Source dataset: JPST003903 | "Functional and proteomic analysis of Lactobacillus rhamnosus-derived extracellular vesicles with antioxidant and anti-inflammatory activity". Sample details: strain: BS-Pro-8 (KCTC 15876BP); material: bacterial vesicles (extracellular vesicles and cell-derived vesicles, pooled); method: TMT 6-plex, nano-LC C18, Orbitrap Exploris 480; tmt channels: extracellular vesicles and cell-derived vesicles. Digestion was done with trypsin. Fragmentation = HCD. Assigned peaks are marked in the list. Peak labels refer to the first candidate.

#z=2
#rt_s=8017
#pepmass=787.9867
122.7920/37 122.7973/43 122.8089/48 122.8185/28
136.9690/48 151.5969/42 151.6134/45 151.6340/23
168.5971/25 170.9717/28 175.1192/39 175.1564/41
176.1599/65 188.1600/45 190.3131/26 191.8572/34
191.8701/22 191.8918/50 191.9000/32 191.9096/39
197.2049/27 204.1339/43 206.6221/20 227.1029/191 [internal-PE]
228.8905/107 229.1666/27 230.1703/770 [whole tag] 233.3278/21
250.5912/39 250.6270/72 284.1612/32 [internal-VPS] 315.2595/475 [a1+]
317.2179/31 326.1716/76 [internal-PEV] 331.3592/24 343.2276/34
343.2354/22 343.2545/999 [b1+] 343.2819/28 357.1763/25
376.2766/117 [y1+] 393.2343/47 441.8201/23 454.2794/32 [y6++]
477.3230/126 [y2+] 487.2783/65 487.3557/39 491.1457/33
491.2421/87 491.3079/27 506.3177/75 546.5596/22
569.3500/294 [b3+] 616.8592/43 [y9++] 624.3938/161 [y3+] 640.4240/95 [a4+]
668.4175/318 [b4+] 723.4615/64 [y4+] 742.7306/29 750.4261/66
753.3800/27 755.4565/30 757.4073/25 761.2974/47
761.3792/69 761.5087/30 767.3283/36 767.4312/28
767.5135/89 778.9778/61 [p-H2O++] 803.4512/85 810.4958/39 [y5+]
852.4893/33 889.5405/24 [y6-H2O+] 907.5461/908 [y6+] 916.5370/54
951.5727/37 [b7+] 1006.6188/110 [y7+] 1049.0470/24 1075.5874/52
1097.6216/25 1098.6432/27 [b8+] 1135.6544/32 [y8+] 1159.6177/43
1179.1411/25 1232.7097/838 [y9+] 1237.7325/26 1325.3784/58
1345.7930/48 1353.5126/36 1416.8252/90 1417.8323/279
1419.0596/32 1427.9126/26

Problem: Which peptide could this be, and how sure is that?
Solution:
- [TMT6plex]-LPEVPSVFTK[TMT6plex] (0.99)

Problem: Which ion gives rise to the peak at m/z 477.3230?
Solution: At m/z 477.3230 the ion is y2+, which denotes the last 2 residues (TK), charge 1+.

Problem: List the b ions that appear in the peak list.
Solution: b1, b3, b4, b7 and b8.

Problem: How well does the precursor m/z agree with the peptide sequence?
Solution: With a calculated m/z of 787.9815, the error comes to +6.5 ppm.

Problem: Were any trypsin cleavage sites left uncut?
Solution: None were missed.